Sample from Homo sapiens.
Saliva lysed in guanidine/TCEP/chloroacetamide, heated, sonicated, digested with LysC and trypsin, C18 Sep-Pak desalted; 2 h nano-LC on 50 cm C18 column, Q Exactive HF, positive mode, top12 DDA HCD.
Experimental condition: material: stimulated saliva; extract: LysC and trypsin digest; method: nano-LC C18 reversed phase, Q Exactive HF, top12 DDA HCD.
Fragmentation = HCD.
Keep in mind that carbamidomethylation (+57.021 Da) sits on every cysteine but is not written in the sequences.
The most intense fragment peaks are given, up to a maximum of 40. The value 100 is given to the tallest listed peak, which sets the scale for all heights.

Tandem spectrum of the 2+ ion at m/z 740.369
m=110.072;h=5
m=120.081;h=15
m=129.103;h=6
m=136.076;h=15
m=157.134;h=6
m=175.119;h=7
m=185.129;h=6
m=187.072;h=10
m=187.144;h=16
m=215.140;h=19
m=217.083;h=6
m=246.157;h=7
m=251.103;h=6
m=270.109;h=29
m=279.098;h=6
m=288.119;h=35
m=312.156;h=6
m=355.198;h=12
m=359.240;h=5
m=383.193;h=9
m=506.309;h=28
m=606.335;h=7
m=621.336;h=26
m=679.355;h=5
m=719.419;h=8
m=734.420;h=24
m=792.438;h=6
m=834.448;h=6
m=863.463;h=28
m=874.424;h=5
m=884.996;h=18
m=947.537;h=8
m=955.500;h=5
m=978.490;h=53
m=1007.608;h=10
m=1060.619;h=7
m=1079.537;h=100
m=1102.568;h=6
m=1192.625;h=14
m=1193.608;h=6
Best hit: ADTLTDEIN[+0.9840]FLRA
Confidence: 0.99
Mods: deamidation on N9
Chemical formula: C64H102N16O24
Monoisotopic mass: 1478.7253 Da
Measured neutral mass: 1478.723 Da
Residues whose order the peaks leave open: A1-D2, R12-A13
Assignments:
* 1079.537 = y9
* 978.490 = y8
* 288.119 = b3
* 270.109 = b3-H2O
* 863.463 = y7
* 506.309 = y4
* 621.336 = y5
* 734.420 = y6
* 215.140 = internal TL
* 187.144 = internal TL-CO
* 120.081 = imm F
* 1192.625 = y10
* 187.072 = b2
* 383.193 = b4-H2O
* 246.157 = y2
* 217.083 = internal DT
* 359.240 = y3